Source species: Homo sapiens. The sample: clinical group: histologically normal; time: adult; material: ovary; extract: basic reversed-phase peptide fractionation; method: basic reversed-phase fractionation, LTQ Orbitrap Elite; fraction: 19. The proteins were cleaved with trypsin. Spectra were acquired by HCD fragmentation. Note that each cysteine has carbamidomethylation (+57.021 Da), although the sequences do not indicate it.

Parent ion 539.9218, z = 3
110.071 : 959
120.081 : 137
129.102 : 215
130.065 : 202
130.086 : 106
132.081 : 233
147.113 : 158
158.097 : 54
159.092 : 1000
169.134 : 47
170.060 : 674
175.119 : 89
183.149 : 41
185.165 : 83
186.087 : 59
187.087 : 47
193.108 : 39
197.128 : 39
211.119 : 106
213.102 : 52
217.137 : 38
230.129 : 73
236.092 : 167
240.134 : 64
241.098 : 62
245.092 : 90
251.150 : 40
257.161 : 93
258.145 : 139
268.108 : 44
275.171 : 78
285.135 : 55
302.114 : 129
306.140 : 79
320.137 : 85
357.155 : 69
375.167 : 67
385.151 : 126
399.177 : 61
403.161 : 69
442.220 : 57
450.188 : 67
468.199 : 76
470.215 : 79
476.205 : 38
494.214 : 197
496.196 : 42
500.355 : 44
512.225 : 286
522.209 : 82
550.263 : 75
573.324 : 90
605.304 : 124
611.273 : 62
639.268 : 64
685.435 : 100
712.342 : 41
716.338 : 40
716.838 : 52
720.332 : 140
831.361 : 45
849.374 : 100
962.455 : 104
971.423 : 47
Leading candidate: WANFHLEN[+0.9840]SGWQK
Match confidence: 99%
Other possibilities: none close
Mods: deamidation on N8
Chemical formula: C75H100N20O21
Error: +3.9 ppm
Explained intensity: 51%
From protein: Plastin-3 (PLS3, P13797)
Residues: 276-288
Organism: Homo sapiens
Measured neutral mass: 1616.744 Da
Residues the ladder does not order: A2-F4, S9-W11
Fragment matches: 110.071: immonium H; 120.081: immonium F; 129.102: y1-H2O; 130.086: y1-NH3; 147.113: y1; 159.092: immonium W; 186.087: int(AN); 230.129: a2; 251.150: int(HL); 257.161: y2-H2O; 258.145: y2-NH3; 275.171: y2; 285.135: int(FH); 320.137: b5-NH3++; 399.177: int(NFH); 470.215: int(ANFH); 550.263: y9++; 605.304: y5; 639.268: b5-NH3; 716.338: y12++; 716.838: y12++ isotope; 720.332: y6; 831.361: y7-H2O; 849.374: y7; 962.455: y8